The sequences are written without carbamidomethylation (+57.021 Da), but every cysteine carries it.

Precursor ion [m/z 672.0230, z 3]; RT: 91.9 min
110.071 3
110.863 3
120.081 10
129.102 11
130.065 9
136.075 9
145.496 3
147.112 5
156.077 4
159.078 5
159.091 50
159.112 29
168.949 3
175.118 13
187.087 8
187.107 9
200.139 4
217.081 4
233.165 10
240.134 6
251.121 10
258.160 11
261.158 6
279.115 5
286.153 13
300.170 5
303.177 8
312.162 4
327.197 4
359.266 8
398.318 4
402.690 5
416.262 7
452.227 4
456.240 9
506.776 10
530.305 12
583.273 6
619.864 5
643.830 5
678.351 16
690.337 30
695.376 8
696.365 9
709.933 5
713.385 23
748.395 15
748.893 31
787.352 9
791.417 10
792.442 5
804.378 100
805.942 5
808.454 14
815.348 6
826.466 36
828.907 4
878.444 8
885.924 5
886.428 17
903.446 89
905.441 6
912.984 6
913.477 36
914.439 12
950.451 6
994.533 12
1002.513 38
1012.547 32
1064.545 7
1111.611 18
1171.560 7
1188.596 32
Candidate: EKLDNLIWVVNCNLQR
Reliability: 99%
Modifications: only the fixed ones | Calculated mass: 2013.0466 Da | Precursor error: +0.3 ppm | Residues whose order the peaks leave open: E1-L6
Identified fragments: [(175.12, "y1"), (303.18, "y2"), (416.26, "y3"), (530.31, "y4"), (690.34, "y5"), (804.38, "y6"), (402.69, "y6++"), (903.45, "y7"), (452.23, "y7++"), (1002.51, "y8"), (1188.60, "y9"), (713.39, "b6"), (826.47, "b7"), (1012.55, "b8"), (506.78, "b8++"), (1111.61, "b9"), (286.15, "y2-NH3"), (787.35, "y6-NH3"), (886.43, "y7-NH3"), (1171.56, "y9-NH3"), (240.13, "b2-H2O"), (583.27, "b5-NH3"), (695.38, "b6-H2O"), (808.45, "b7-H2O"), (994.53, "b8-H2O"), (300.17, "int IW"), (159.09, "Imm-W")]

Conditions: Proteins were cut into peptides with trypsin. Instrument = LTQ Orbitrap; fragmentation = HCD.